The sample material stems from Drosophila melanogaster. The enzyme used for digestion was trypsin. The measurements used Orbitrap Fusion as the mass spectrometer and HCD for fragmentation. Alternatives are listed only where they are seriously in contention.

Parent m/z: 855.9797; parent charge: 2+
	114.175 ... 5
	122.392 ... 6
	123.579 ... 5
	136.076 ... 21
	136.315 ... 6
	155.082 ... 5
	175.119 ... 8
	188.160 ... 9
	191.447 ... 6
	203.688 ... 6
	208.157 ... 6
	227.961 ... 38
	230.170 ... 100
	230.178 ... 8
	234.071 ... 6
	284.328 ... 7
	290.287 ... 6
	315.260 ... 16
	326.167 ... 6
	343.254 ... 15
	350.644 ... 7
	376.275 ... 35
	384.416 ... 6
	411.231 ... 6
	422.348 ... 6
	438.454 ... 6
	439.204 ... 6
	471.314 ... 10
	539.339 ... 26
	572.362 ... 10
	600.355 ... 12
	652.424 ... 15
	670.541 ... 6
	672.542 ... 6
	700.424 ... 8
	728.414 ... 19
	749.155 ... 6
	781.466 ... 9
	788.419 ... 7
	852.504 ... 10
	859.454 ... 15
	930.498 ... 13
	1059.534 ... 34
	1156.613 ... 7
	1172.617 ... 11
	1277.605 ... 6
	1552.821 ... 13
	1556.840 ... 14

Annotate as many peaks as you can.
230.17 -> cleaved tag, 376.28 -> y1, 1059.53 -> b7, 539.34 -> y2, 136.08 -> imm Y, 728.41 -> b4, 315.26 -> a1, 652.42 -> y3, 859.45 -> b5, 343.25 -> b1, 930.50 -> b6, 600.36 -> b3, 1172.62 -> b8, 852.50 -> y5, 572.36 -> a3, 471.31 -> b2, 781.47 -> y4, 700.42 -> a4

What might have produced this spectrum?
(tmt)-IQEQMAEIYK(tmt)
How sure: 99%